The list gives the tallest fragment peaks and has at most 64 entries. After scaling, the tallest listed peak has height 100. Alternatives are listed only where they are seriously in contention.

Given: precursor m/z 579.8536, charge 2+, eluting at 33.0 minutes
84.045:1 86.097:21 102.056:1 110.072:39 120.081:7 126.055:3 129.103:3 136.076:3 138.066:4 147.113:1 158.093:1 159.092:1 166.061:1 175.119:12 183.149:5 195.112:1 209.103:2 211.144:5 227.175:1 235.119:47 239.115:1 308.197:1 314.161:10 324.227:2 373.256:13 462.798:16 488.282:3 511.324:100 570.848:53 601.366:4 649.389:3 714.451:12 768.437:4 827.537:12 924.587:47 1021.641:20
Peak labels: y1 = 175.12, y3 = 373.26, y4 = 488.28, y5 = 601.37, y6 = 714.45, y7 = 827.54, y8 = 924.59, y8++ = 462.80, y9 = 1021.64, y9++ = 511.32, b2 = 235.12, y1-NH3 = 158.09, b3-H2O = 314.16, b7-H2O = 768.44, precursor-H2O++ = 570.85, int. PL-CO = 183.15, int. PP = 195.11, int. PL = 211.14, int. LL = 227.18, int. PPL = 308.20, int. PLL = 324.23, int. PPLLLD = 649.39, Imm-L/I = 86.10, Imm-H = 110.07
Call: HPPLLLDVVR
Estimated probability: 0.99
Mods: none | Formula: C54H91N15O13 | Monoisotopic mass: 1157.6921 Da | Error: +0.5 ppm | Matched intensity: 94% | Bond coverage: 8 of 9 | Neutral mass: 1157.693 Da

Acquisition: Biological source: Homo sapiens. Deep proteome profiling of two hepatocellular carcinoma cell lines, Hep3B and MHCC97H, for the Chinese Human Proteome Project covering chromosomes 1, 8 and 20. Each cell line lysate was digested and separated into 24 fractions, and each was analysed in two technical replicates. The sample: run type: fraction series; strain: Hep3B; material: cells; health: hepatocellular carcinoma; method: Q Exactive, data-dependent LC-MS/MS; fraction: fraction 12. For these spectra the fragmentation method was HCD.